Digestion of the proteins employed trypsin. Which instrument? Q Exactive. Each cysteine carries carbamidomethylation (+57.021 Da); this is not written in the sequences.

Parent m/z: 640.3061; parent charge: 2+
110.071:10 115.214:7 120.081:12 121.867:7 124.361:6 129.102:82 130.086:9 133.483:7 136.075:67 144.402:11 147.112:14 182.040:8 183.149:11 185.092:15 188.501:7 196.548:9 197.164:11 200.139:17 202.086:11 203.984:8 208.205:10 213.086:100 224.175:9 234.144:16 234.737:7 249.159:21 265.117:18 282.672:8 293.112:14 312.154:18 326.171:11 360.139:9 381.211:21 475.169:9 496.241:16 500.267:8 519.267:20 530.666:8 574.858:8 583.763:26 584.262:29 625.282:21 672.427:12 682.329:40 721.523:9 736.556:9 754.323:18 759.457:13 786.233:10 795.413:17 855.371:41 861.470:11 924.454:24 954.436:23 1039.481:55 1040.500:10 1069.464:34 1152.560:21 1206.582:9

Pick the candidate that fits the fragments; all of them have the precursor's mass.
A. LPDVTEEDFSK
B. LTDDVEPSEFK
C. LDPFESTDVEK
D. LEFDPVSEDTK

The answer is A.

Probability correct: 99%
Assigned peaks:
  120.081 imm(F)
  129.102 y1-H2O
  130.086 y1-NH3
  147.112 y1
  183.149 a2
  234.144 y2
  312.154 internal PDV
  326.171 b3
  360.139 internal TEE
  381.211 y3
  475.169 internal TEED
  496.241 y4
  583.763 y10 2+
  584.262 y10 2+ M+1
  625.282 y5
  754.323 y6
  855.371 y7
  954.436 y8
  1069.464 y9